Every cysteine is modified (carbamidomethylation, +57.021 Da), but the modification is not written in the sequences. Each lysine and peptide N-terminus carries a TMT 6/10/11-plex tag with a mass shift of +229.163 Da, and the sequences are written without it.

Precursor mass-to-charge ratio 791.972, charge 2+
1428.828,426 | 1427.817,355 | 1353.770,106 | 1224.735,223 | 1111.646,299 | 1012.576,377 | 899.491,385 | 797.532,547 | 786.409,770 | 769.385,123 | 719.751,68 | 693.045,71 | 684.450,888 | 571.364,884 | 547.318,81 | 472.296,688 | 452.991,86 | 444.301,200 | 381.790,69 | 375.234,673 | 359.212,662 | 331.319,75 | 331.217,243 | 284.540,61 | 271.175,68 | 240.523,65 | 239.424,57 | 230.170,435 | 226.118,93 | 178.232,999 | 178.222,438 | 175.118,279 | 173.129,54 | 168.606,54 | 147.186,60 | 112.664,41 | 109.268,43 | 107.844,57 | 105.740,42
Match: ELVLLPAGADSLR [confident]
Molecular formula: C68[13C]4H124N17[15N]O21 | Monoisotopic mass: 1581.9293 Da | Cleavages seen: 7 of 12 | Protein match: Enkurin domain containing 1 (Enkd1, D4A243) | Taxon: Rattus norvegicus | Neutral mass: 1581.929 Da | Order not fixed by the main ion series: P6-D10, S11-L12
Peak identities:
y_1: 175.118
y_3: 375.234
y_8: 786.409
y_9: 899.491
y_10: 1012.576
y_11: 1111.646
y_12: 1224.735
b_1: 359.212
b_2: 472.296
b_3: 571.364
b_4: 684.450
b_5: 797.532
y_2-17: 271.175
y_8-17: 769.385
y_11-18^2: 547.318
a_1: 331.217
a_2: 444.301
internal PAG: 226.118
intact tag: 230.170

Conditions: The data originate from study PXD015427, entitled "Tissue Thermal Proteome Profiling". The sample was sourced from Rattus norvegicus. The protease here was trypsin. Fragmentation was carried out by HCD, with Q Exactive as the instrument.